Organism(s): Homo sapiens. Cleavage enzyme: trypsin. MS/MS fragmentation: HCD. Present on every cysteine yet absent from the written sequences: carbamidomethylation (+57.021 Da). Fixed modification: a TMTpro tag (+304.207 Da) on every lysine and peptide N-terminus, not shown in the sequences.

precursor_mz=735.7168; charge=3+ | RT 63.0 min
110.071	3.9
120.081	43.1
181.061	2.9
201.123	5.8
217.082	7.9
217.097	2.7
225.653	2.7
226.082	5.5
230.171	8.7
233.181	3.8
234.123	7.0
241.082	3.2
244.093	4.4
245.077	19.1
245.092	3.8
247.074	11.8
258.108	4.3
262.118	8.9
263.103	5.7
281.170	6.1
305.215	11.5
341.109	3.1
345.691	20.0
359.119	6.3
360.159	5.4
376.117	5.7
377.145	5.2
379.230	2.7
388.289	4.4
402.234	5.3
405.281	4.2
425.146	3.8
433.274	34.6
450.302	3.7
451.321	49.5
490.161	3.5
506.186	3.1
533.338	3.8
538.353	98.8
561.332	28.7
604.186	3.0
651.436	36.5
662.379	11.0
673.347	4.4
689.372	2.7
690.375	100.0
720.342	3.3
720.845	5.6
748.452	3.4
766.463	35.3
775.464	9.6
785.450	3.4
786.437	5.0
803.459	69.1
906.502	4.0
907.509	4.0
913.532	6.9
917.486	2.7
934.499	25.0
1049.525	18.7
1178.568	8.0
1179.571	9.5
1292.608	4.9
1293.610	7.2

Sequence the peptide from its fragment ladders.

The neutral mass is 2204.129 Da for the 3+ precursor at m/z 735.7168.

The y ladder begins at 19.018 (water plus a proton) and is read from the C-terminus:
y1 451.321: +432.303 = K(+304.21)
y2 538.353: +87.032 = S
y3 651.436: +113.083 = L/I
y4 766.463: +115.027 = D
y5 913.532: +147.069 = F
Taking the last y ion from MH+ leaves 1291.60 = a gap that this step does not resolve

b ladder (N-terminus first), start = proton (1.007):
b1 433.274: +432.267 = Q with the terminal +304.21
b2 561.332: +128.058 = Q
b3 690.375: +129.043 = E
b4 803.459: +113.084 = L/I
b5 934.499: +131.040 = M
b6 1049.525: +115.026 = D
b7 1178.568: +129.043 = E
b8 1292.608: +114.040 = N

Matched to QQELMDENFDLSK, 2204.128 Da calc. Telling L from I takes more than these masses.

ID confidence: 99%
Fragment annotation: 451.321 [y_1 +K], 538.353 [y_2 +S], 651.436 [y_3 +L], 766.463 [y_4 +D], 913.532 [y_5 +F], 433.274 [b_1 +Q], 561.332 [b_2 +Q], 690.375 [b_3 +E], 803.459 [b_4 +L], 934.499 [b_5 +M], 1049.525 [b_6 +D], 1178.568 [b_7 +E], 1292.608 [b_8 +N], 748.452 [y_4-H2O], 673.347 [b_3-NH3], 785.450 [b_4-H2O], 786.437 [b_4-NH3], 405.281 [a_1], 533.338 [a_2], 662.379 [a_3], 775.464 [a_4], 906.502 [a_5], 201.123 [internal LS], 217.082 [internal DE-CO], 226.082 [internal EN-H2O], 234.123 [internal NF-CO], 244.093 [internal EN], 245.077 [internal DE], 247.074 [internal MD], 258.108 [internal QE], 262.118 [internal NF], 263.103 [internal FD], 341.109 [internal DEN-H2O], 359.119 [internal DEN], 360.159 [internal LMD], 376.117 [internal MDE], 377.145 [internal NFD], 490.161 [internal MDEN], 506.186 [internal DENF], 120.081 [Imm-F], 305.215 [tag ion], 907.509 [a_5 isotope], 1179.571 [b_7 isotope], 1293.610 [b_8 isotope]